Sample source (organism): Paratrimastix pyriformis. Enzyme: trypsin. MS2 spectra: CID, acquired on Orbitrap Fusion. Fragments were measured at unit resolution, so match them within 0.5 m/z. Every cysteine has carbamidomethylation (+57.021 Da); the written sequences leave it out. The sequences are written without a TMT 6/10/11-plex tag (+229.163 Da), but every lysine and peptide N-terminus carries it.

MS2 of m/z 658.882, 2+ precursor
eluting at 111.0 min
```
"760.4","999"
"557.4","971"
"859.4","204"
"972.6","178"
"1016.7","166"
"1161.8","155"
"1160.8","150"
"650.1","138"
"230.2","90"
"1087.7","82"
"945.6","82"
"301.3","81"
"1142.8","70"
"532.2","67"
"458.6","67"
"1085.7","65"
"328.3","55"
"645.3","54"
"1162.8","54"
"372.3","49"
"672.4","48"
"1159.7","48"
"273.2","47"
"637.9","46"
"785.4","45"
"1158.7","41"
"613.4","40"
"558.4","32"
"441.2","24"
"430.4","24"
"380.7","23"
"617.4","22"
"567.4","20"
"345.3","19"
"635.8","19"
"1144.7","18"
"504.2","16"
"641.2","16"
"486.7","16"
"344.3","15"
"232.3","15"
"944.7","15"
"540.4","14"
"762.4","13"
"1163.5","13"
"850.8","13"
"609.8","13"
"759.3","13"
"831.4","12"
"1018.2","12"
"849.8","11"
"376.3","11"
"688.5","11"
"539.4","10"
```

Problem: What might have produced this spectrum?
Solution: AACLDVILGR
Confidence: 0.99
Lower-ranked matches: none in contention

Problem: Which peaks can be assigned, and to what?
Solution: 273.2: a1 | 301.3: b1 | 328.3: y3-NH3 | 372.3: b2 | 441.2: y4-NH3 | 532.2: b3 | 557.4: y5 | 558.4: y5 M+1 | 617.4: a4 | 645.3: b4 | 650.1: p-H2O++ | 672.4: y6 | 760.4: b5 | 785.4: y7 | 859.4: b6 | 945.6: y8 | 972.6: b7 | 1016.7: y9 | 1085.7: b8 | 1142.8: b9

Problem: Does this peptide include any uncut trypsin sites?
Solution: Count: 0.

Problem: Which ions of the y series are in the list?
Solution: y5, y6, y7, y8 and y9.